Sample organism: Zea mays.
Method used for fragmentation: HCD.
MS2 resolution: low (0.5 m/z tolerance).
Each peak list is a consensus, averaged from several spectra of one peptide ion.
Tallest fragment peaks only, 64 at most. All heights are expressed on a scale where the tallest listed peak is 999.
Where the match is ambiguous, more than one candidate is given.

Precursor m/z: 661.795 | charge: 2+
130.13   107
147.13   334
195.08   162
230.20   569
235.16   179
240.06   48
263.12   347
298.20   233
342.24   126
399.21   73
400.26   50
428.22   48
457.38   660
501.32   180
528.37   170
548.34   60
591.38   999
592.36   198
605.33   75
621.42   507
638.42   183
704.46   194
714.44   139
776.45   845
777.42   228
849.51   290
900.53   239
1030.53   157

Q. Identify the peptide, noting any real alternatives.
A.
#1 FDFHGQPAEM[Oxidation]K (0.99)

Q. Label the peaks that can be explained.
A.
y1-NH3: 130.13
y1: 147.13
a2: 235.16
b2: 263.12
y8++: 457.38
y5: 591.38
y5 13C: 592.36
a6: 704.46
b6-H2O: 714.44
y7: 776.45
y7 13C: 777.42
b8: 900.53